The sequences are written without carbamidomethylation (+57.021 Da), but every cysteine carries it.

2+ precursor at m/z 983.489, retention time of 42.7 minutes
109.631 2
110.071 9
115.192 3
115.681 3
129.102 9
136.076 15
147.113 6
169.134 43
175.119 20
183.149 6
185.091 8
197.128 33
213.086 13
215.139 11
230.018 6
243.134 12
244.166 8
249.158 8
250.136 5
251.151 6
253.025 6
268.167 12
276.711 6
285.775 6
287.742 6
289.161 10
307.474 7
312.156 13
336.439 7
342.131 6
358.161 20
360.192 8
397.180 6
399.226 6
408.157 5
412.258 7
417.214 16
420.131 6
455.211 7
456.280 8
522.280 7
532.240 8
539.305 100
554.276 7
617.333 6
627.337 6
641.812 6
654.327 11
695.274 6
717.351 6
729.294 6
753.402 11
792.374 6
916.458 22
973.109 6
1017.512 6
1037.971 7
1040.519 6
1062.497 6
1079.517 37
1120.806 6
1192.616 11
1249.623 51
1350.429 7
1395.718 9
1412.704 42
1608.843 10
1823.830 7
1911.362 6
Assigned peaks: 175.12 is y1 +R, 289.16 is y2 +N, 539.31 is y4 +HI, 654.33 is y5 +D, 753.40 is y6 +V, 916.46 is y7 +Y, 1079.52 is y8 +Y, 1192.62 is y9 +I, 1249.62 is y10 +G, 1412.70 is y11 +Y, 1608.84 is y13 +PV, 243.13 is b2 +IE, 358.16 is b3 +D, 455.21 is b4 +P, 554.28 is b5 +V, 717.35 is b6 +Y, 522.28 is y4-NH3, 1062.50 is y8-NH3, 215.14 is a2, 169.13 is int PV-CO, 185.09 is int DP-CO, 197.13 is int PV, 213.09 is int DP, 251.15 is int HI, 312.16 is int DPV, 342.13 is int EDP, 360.19 is int PVY, 417.21 is int PVYG, 110.07 is immonium H, 136.08 is immonium Y
Proposed sequence: IEDPVYGIYYVDHINR - very high
Molecular formula: C91H132N22O27
Calculated monoisotopic mass: 1964.9632 Da
Share of listed intensity explained: 69%
Cleavages seen: 13 of 15
Order not shown by the fragments: I1-E2, H13-I14

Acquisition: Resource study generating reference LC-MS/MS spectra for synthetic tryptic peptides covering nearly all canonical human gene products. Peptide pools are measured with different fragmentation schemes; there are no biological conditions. Sample details: run type: standard. Fragmented using HCD. The sample consists of synthetic peptides.